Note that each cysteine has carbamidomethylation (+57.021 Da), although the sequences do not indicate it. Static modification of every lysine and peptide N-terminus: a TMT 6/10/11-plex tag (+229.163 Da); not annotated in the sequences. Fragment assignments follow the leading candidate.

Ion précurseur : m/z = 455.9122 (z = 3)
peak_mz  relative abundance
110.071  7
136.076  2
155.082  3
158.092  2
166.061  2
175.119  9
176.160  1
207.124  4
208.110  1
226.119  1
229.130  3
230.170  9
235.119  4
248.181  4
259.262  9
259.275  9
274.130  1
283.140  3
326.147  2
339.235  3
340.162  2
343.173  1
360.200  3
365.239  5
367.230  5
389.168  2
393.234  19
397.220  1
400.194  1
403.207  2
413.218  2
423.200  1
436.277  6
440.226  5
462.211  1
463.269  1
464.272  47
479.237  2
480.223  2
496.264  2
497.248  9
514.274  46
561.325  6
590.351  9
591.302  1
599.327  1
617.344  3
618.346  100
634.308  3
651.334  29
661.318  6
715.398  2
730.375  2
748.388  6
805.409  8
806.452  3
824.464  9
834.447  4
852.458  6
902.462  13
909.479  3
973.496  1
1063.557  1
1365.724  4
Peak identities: 175.119 -> y1 +R, 360.200 -> y3 +GQ, 229.130 -> y4^2 +P, 514.274 -> y5 +G, 651.334 -> y6 +H, 748.388 -> y7 +P, 805.409 -> y8 +G, 403.207 -> y8^2, 902.462 -> y9 +P, 973.496 -> y10 +A, 393.234 -> b1 +Y, 464.272 -> b2 +A, 561.325 -> b3 +P, 618.346 -> b4 +G, 715.398 -> b5 +P, 852.458 -> b6 +H, 909.479 -> b7 +G, 1063.557 -> b9 +PG, 158.092 -> y1-NH3, 343.173 -> y3-NH3, 440.226 -> y4-NH3, 497.248 -> y5-NH3, 634.308 -> y6-NH3, 834.447 -> b6-H2O, 365.239 -> a1, 436.277 -> a2, 590.351 -> a4, 824.464 -> a6, 1365.724 -> parent, 155.082 -> int(PG), 207.124 -> int(PH-CO), 226.119 -> int(APG), 235.119 -> int(PH), 283.140 -> int(PGQ), 340.162 -> int(GPGQ), 110.071 -> immonium H, 136.076 -> immonium Y, 230.170 -> cleaved tag
Possible identities:
  YAPGPHGPGQR (near certain)
Modifications: only the fixed ones; Elemental formula: C58[13C]4H93N18[15N]O16; Mass error: -0.3 ppm; Explained intensity: 85%; Backbone bonds with an ion: 10 of 10; Protein match: Small ribosomal subunit protein uS4 (rpsD, P21466); Peptide ends: one end was not made by the enzyme

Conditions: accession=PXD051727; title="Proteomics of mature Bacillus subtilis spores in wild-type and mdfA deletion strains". The sample was taken from Bacillus subtilis PY79. Sample details: strain: PY79; material: mature spores; extract: high pH reversed-phase peptide fraction; fraction: 3. For digestion, trypsin was used. Data acquired on Orbitrap Fusion.